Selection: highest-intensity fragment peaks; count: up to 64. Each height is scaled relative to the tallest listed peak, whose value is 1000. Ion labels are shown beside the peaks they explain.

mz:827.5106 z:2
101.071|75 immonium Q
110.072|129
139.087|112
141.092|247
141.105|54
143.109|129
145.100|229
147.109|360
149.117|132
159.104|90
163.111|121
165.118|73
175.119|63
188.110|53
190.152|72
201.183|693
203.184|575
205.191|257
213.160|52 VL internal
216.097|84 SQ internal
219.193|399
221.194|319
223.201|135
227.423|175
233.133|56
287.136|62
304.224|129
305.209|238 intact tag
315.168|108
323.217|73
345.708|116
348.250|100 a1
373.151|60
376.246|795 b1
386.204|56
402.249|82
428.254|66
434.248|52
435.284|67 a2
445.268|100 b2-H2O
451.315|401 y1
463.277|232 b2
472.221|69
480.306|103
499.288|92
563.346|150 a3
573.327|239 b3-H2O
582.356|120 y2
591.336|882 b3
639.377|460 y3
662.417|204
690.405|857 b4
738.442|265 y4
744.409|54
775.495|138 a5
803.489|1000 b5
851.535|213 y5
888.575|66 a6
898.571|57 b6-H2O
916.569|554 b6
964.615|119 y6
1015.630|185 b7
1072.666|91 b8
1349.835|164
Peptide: [iTRAQ8plex]-ASQVLLVGMK[iTRAQ8plex]
ID confidence: almost certain
Modified residues: an iTRAQ 8-plex tag on the N-terminus and an iTRAQ 8-plex tag on K10; Elemental formula: C60[13C]14H132N18[15N]2O19S; Bonds covered: 9 of 9; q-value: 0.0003; Order not shown by the fragments: none

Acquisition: The sample was obtained from Capra hircus. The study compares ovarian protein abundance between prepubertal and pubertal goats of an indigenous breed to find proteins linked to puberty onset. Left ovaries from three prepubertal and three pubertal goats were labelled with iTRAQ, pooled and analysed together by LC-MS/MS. Sample conditions: strain: Anhui white goat; material: ovary; itraq mix: prepubertal and pubertal ovaries. Enzyme used for proteolysis: trypsin. Data acquired on Q Exactive HF.